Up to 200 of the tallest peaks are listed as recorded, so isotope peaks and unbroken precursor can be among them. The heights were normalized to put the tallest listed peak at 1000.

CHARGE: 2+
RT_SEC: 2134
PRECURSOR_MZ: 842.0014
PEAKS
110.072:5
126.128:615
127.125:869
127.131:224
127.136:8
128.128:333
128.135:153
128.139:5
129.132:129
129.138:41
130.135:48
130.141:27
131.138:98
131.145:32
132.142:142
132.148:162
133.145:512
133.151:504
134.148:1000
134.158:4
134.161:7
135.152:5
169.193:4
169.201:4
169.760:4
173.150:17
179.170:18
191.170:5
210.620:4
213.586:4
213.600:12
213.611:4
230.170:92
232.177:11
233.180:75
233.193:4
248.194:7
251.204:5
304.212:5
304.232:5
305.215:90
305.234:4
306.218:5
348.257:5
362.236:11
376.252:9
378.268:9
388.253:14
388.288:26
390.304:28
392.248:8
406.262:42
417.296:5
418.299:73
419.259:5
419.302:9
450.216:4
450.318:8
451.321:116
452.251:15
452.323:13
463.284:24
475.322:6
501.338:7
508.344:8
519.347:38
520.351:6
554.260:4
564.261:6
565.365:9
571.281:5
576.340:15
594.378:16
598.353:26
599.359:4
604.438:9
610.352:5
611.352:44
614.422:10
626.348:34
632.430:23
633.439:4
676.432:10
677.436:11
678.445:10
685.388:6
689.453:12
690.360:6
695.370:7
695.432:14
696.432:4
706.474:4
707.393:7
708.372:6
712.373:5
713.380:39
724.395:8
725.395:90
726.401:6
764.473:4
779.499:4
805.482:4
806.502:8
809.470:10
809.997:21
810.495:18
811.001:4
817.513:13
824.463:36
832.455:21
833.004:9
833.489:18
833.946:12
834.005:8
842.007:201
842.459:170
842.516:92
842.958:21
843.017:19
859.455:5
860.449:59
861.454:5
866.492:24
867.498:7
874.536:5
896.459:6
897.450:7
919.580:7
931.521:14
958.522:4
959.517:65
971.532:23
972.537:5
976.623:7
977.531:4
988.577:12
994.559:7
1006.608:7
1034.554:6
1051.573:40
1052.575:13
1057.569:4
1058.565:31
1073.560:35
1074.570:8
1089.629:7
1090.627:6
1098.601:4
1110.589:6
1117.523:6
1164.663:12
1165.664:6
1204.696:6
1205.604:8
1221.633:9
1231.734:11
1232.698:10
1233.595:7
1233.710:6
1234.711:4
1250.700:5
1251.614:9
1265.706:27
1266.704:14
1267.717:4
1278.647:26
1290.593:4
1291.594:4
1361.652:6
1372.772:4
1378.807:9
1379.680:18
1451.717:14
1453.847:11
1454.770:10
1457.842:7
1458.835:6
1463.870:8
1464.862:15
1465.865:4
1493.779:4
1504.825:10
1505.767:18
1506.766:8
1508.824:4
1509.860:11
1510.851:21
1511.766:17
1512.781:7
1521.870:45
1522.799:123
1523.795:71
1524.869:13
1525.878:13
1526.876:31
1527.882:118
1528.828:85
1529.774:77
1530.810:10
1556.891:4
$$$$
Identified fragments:
mz,ion
451.321,y1
594.378,y2
695.432,y3
809.470,y4
866.492,y5
994.559,y6
1051.573,y7
1164.663,y8
1265.706,y9
418.299,b1
519.347,b2
632.430,b3
689.453,b4
817.513,b5
874.536,b6
988.577,b7
1089.629,b8
977.531,y6-NH3
1034.554,y7-NH3
501.338,b2-H2O
614.422,b3-H2O
390.304,a1
604.438,a3
833.004,parent-H2O²⁺
833.489,parent-NH3²⁺
842.007,parent²⁺
305.215,tag ion
126.128,tag reporter
127.125,tag reporter
127.131,tag reporter
127.136,tag reporter
128.128,tag reporter
128.135,tag reporter
128.139,tag reporter
129.132,tag reporter
129.138,tag reporter
130.135,tag reporter
130.141,tag reporter
131.138,tag reporter
131.145,tag reporter
132.142,tag reporter
132.148,tag reporter
133.145,tag reporter
133.151,tag reporter
134.148,tag reporter
134.158,tag reporter
134.161,tag reporter
135.152,tag reporter
306.218,tag ion M+1
419.302,b1 M+1
452.323,y1 M+1
520.351,b2 M+1
633.439,b3 M+1
696.432,y3 M+1
842.516,parent²⁺ M+1
843.017,parent²⁺ M+2
867.498,y5 M+1
1052.575,y7 M+1
1090.627,b8 M+1
1165.664,y8 M+1
1266.704,y9 M+1
1267.717,y9 M+2
Proposed sequence: [TMTpro]-ITIGQGNTE[Methyl]K[TMTpro]
Match confidence: 0.90
Modified residues: a TMTpro tag on the N-terminus, methylation on E9 and a TMTpro tag on K10
Formula: C61[13C]14H129N15[15N]4O23
Theoretical neutral mass: 1681.9860 Da
Error: +1.3 ppm
Share of listed intensity explained: 71%
Bond coverage: 9 of 9
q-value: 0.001
Species: Homo sapiens
Neutral mass: 1681.988 Da
Residues the ladder does not order: none

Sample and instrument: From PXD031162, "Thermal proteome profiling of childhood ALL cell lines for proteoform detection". The sample was prepared from Homo sapiens. The sample: material: cells; health: childhood B cell precursor acute lymphoblastic leukemia; extract: soluble protein after heat treatment; fraction: 57. The proteins underwent trypsin digestion. Precursors were fragmented using HCD; instrument: Q Exactive HF.